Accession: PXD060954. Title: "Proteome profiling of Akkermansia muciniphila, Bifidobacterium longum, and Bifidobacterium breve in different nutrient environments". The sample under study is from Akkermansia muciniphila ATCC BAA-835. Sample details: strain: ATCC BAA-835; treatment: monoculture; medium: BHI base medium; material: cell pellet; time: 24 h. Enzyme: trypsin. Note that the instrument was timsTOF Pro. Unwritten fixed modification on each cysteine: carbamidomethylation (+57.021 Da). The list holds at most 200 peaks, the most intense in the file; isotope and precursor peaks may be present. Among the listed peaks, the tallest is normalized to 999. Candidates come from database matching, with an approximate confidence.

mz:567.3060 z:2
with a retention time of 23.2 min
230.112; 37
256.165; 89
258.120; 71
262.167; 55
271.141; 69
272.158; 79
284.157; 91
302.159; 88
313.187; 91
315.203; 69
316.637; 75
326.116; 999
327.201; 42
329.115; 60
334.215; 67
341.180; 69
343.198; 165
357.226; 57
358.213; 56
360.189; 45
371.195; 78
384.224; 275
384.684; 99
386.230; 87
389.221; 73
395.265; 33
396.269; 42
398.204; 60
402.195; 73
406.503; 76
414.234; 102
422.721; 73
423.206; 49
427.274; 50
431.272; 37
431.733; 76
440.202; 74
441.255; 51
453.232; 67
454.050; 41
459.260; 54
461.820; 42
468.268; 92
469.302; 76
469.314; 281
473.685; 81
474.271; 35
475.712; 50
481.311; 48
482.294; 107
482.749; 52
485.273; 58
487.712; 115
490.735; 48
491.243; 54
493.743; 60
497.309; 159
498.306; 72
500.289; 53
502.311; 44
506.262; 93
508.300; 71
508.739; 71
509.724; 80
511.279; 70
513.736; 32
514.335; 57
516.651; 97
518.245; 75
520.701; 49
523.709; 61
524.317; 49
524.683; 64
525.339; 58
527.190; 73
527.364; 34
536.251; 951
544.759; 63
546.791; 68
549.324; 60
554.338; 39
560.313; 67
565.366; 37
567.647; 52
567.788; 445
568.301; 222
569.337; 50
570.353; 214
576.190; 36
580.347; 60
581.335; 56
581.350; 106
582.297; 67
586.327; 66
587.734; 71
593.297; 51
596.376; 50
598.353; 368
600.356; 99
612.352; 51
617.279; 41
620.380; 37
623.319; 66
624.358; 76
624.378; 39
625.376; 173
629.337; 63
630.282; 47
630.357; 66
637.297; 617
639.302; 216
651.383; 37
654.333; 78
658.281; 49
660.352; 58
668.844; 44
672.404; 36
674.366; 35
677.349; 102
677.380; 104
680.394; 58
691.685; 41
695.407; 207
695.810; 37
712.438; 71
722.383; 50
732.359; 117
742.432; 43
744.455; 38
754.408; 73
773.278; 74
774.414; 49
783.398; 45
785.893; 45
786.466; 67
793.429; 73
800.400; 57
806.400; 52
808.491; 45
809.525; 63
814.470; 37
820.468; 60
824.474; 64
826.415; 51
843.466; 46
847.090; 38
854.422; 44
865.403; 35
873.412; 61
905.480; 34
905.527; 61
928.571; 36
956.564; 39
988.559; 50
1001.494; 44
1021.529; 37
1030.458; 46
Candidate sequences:
1) AIAAGITPIFC (98%)
Modifications: only the fixed ones; Molecular formula: C52H84N12O14S; Monoisotopic mass: 1132.5951 Da; Error: +2.1 ppm; Explained intensity: 33%; Cleavages seen: 7 of 10; Protein: Triosephosphate isomerase (tpiA, B2UP29); Location: 119-129; Precursor neutral mass: 1132.597 Da; Order taken from the database: A1-A3, F10-C11
Identified fragments:
ion	m/z
b(3)	256.17
internal GIT	272.16
internal IAAG	313.19
y(2)	326.12
b(4)	327.20
internal AGIT	343.20
internal PIF	358.21
b(5)	384.22
internal TPIF	459.26
a(6)	469.31
b(6)	497.31
y(4)-H2O	518.25
y(4)	536.25
b(7)-H2O	580.35
b(7)	598.35
y(5)	637.30
b(8)	695.41
b(9)	808.49